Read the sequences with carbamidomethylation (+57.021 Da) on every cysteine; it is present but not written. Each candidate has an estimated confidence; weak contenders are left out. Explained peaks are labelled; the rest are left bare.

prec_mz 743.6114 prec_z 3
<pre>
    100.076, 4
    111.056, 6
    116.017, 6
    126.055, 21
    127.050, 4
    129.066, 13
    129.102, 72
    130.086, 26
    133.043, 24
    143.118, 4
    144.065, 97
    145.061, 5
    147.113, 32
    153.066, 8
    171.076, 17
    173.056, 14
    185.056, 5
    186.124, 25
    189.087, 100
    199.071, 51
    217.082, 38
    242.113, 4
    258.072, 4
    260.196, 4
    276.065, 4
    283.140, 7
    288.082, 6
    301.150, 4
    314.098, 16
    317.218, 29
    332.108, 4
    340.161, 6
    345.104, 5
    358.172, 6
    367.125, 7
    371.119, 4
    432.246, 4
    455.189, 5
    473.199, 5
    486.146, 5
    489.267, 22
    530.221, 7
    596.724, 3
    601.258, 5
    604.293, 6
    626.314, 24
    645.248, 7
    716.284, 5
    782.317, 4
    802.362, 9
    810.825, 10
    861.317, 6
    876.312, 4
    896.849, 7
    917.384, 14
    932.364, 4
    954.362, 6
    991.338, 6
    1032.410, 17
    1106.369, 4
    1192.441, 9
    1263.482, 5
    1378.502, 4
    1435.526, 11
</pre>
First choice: unassigned
Precursor neutral mass: 2227.812 Da

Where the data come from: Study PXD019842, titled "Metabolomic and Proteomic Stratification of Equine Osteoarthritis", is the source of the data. Sample species: Equus caballus. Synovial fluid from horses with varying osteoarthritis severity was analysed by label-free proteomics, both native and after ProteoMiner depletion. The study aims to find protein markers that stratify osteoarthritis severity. Recorded for this sample: material: synovial fluid; extract: ProteoMiner depleted. Peptides were generated by digestion with trypsin. Instrument used: Q Exactive.